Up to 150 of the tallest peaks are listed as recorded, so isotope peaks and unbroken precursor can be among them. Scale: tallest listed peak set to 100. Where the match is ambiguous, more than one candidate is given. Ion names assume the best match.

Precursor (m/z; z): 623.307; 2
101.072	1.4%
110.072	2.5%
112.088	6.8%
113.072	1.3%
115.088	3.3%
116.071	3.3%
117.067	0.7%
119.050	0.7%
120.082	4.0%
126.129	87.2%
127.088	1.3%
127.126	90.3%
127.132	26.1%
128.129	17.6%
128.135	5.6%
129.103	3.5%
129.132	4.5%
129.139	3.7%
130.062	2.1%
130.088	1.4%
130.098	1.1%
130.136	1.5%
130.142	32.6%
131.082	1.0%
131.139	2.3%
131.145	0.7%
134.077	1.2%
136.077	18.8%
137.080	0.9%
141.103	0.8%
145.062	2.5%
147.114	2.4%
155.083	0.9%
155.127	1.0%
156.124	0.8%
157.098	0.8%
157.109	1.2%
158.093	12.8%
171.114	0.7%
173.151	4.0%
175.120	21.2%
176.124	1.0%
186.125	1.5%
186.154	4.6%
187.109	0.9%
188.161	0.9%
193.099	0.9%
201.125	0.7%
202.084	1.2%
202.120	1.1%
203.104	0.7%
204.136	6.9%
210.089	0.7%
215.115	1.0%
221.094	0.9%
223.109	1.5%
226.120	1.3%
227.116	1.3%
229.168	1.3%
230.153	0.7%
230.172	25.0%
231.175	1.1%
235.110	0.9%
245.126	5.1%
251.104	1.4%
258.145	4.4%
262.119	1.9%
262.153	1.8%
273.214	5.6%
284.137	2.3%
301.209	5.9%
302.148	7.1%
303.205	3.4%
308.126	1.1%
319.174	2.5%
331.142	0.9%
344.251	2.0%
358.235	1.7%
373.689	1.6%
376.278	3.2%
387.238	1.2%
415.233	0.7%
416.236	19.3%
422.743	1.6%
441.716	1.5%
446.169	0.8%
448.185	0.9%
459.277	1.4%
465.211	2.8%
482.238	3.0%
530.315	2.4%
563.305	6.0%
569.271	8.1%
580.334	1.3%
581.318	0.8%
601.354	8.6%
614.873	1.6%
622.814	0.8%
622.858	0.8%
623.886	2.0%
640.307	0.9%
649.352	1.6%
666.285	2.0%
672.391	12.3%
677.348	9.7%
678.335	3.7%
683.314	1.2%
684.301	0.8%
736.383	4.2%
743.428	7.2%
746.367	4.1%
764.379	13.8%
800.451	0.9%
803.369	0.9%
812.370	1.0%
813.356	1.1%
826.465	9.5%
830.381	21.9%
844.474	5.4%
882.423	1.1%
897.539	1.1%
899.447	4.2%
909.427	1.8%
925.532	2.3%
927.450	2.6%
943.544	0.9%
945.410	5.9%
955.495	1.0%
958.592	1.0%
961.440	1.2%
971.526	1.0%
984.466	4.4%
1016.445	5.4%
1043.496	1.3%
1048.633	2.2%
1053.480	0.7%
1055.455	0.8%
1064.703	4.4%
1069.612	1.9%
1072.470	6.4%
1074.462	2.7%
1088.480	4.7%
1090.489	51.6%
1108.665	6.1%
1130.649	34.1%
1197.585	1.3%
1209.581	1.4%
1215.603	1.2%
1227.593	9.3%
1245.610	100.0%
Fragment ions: 175.120 y1; 262.153 y2; 319.174 y3; 482.238 y4; 569.271 y5; 683.314 y6; 830.381 y7; 945.410 y8; 301.209 b1; 416.236 b2; 563.305 b3; 677.348 b4; 764.379 b5; 927.450 b6; 984.466 b7; 157.109 y1-H2O; 158.093 y1-NH3; 245.126 y2-NH3; 302.148 y3-NH3; 465.211 y4-NH3; 666.285 y6-NH3; 812.370 y7-H2O; 813.356 y7-NH3; 746.367 b5-H2O; 909.427 b6-H2O; 1053.480 b8-H2O; 273.214 a1; 649.352 a4; 736.383 a5; 899.447 a6; 1245.610 parent; 308.126 int SYG; 112.088 immonium R-NH3; 120.082 immonium F; 136.077 immonium Y; 230.172 tag ion; 126.129 reporter ion; 127.126 reporter ion; 127.132 reporter ion; 128.129 reporter ion; 128.135 reporter ion; 129.132 reporter ion; 129.139 reporter ion; 130.136 reporter ion; 130.142 reporter ion; 131.139 reporter ion; 131.145 reporter ion; 137.080 immonium Y M+1; 176.124 y1 M+1; 231.175 tag ion M+1
Best hit: [TMT6plex]-ADFNSYGSR
Chance of being right: 99%
Mods: a TMT 6/10/11-plex tag on the N-terminus | Elemental formula: C51[13C]4H81N14[15N]O18 | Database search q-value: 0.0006 | Protein: Aconitate hydratase (acnA, Q0K8F1) | Protein positions: 703-711 | Taxon: Cupriavidus necator | Precursor neutral mass: 1244.599 Da

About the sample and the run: Origin (species): Cupriavidus necator H16. Sample details: strain: H16; material: cells. Digestion of the proteins employed trypsin. Instrument: Q Exactive. Charge deconvolution was applied to those fragments whose charge was readable.